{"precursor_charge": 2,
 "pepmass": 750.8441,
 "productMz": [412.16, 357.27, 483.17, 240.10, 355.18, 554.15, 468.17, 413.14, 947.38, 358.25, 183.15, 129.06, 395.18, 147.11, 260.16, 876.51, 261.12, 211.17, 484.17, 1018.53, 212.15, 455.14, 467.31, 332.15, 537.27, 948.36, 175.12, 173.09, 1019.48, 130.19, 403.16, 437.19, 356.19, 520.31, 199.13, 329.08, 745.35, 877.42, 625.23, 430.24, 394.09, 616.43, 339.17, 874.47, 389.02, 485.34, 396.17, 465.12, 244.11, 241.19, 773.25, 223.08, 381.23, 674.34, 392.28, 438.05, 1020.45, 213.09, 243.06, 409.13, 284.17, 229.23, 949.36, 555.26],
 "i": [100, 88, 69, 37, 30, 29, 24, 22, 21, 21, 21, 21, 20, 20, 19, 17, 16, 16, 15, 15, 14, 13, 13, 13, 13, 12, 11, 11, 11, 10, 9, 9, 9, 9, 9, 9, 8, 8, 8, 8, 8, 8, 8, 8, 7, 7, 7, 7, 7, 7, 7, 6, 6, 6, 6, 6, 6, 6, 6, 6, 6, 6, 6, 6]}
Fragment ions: 129.06 = y1-H2O, 147.11 = y1, 223.08 = b2-NH3, 240.10 = b2, 260.16 = y2, 339.17 = y3-H2O, 355.18 = b3, 356.19 = b3 isotope, 357.27 = y3, 358.25 = y3 isotope, 394.09 = b4-H2O, 395.18 = b4-NH3, 396.17 = b4-NH3 isotope, 412.16 = b4, 413.14 = b4 isotope, 455.14 = a5, 465.12 = b5-H2O, 467.31 = y4-H2O, 483.17 = b5, 484.17 = b5 isotope, 485.34 = y4, 537.27 = b6-NH3, 554.15 = b6, 555.26 = b6 isotope, 616.43 = y5, 625.23 = b7, 745.35 = y6, 876.51 = y7, 877.42 = y7 isotope, 947.38 = y8, 948.36 = y8 isotope, 1018.53 = y9, 1019.48 = y9 isotope
Suggested sequence: [-17.0265]-QQDGAAAMEMQPLK (secure)
Chemical formula: C62H101N17O22S2 | Calculated monoisotopic mass: 1499.6749 Da | Backbone bonds with an ion: 12 of 13 | Measured neutral mass: 1499.674 Da

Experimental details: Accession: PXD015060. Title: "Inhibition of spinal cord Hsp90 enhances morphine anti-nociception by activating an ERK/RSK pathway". The sample is from Mus musculus. Spinal cord lysates (100 µg) separated by 10% SDS-PAGE, Coomassie stained, each lane cut into six slices, in-gel trypsin digestion, C18 desalting; LC-MS/MS on Orbitrap Fusion Lumos. Data acquired on Orbitrap Fusion Lumos. Expect fragment mass errors of up to 0.5 m/z.